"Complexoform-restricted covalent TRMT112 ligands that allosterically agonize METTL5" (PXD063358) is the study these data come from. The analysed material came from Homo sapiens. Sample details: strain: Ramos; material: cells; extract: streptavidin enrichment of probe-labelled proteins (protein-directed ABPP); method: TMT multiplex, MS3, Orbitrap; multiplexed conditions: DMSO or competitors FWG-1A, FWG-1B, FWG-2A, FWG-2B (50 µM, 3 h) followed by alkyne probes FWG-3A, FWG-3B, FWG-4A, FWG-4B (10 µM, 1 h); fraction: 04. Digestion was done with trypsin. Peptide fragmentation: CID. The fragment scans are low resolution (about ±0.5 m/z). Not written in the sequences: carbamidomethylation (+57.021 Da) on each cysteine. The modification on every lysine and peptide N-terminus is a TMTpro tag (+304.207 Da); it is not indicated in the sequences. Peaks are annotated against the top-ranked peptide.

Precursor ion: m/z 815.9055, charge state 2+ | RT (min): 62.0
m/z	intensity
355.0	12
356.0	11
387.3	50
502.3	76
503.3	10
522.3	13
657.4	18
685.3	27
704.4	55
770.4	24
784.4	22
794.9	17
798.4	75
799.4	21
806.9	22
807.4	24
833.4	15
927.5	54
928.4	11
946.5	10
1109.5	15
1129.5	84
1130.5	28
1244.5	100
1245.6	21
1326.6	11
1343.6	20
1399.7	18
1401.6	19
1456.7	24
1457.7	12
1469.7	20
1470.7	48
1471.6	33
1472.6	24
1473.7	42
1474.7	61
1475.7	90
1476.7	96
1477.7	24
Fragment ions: 387.3 is y3 +VLR, 502.3 is y4 +D, 704.4 is y6 +SD, 833.4 is y7 +E, 946.5 is y8 +L, 1109.5 is y9 +Y, 522.3 is b2 +GC, 685.3 is b3 +Y, 798.4 is b4 +L, 927.5 is b5 +E, 1129.5 is b7 +SD, 1244.5 is b8 +D, 1343.6 is b9 +V, 1456.7 is b10 +L, 657.4 is a3, 770.4 is a4, 806.9 is p-H2O^2, 503.3 is y4 iso1, 799.4 is b4 iso1, 928.4 is b5 iso1, 1130.5 is b7 iso1, 1245.6 is b8 iso1, 1457.7 is b10 iso1
Best candidate: GCYLESDDVLR [0.99]
Modified residues: only the fixed ones
Chemical formula: C63[13C]7H112N16[15N]2O24S
Precursor error: -1.8 ppm
Backbone bonds with an ion: 8 of 10
Taxon: Homo sapiens
Residues the ladder does not order: G1-C2, S6-D7